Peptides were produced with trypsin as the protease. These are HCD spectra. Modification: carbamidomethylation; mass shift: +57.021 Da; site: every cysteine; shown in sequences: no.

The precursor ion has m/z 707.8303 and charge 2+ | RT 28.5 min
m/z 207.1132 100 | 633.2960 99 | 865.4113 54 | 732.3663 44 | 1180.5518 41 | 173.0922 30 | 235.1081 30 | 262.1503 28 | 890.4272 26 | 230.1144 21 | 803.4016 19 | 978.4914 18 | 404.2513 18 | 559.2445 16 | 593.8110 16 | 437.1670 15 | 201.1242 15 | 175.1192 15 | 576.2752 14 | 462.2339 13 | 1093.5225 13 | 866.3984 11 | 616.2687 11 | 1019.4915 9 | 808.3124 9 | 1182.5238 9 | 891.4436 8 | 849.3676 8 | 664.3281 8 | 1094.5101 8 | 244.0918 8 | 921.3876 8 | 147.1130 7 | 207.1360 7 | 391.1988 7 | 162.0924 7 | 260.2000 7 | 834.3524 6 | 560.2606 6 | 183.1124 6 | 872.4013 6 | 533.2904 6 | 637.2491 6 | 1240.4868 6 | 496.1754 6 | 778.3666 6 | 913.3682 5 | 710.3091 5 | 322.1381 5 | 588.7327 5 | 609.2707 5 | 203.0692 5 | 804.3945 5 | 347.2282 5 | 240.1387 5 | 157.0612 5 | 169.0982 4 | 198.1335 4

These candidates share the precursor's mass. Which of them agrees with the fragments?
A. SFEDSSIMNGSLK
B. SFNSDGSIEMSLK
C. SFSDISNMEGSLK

C - SFSDISNMEGSLK.

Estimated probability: 99%
Marked peaks: {"147.1130": "y1+", "207.1132": "a2+", "235.1081": "b2+", "260.2000": "y2+", "322.1381": "b3+", "347.2282": "y3+", "404.2513": "y4+", "437.1670": "b4+", "533.2904": "y5+", "664.3281": "y6+", "778.3666": "y7+", "865.4113": "y8+", "978.4914": "y9+", "1093.5225": "y10+", "1180.5518": "y11+"}